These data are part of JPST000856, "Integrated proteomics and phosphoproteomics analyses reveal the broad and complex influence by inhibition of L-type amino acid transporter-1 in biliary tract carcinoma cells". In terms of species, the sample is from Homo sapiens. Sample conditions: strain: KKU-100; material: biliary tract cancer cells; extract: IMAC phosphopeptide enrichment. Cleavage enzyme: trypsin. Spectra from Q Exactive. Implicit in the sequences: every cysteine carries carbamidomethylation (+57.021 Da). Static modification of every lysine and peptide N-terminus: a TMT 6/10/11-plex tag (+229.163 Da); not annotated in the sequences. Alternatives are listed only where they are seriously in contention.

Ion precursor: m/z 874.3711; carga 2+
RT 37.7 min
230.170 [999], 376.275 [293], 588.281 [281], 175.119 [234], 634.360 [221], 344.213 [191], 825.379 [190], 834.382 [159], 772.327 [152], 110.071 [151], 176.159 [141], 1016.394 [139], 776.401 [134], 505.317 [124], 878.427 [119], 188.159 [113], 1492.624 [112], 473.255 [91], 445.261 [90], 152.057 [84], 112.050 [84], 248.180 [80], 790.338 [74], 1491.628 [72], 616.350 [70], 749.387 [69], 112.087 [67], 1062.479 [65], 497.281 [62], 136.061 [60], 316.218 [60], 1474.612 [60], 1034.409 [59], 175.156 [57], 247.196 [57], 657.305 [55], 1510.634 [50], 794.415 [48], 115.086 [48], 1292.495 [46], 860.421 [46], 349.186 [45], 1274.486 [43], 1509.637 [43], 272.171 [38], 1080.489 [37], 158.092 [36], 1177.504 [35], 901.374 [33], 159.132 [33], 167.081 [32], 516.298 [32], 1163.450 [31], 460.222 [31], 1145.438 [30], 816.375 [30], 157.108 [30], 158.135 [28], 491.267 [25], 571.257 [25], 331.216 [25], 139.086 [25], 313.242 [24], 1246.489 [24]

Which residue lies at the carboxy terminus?
Lysine (K)

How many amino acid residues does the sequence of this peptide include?
The peptide has 10 residues.

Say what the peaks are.
230.17 whole tag, 316.22 a1, 344.21 b1, 376.28 y1, 445.26 a2, 473.26 b2, 505.32 y2, 571.26 b3-NH3, 588.28 b3, 616.35 y3-H2O, 634.36 y3, 657.31 b4-H3PO4, 749.39 y4, 772.33 b5-H3PO4, 825.38 p-H3PO4++, 860.42 y5-H2O, 878.43 y5, 901.37 b6-H3PO4, 1016.39 b7-H3PO4, 1062.48 y7-H3PO4, 1145.44 b8-H3PO4, 1177.50 y8-H3PO4, 1274.49 b9-H3PO4

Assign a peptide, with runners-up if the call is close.
NEDS(ph)DEDEEK - almost certain

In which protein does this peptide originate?
Cleavage stimulation factor subunit 3 (CSTF3, Q12996), residues 688 to 697.

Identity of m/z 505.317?
m/z 505.317, ion y2, the last 2 residues (EK), charge 1+.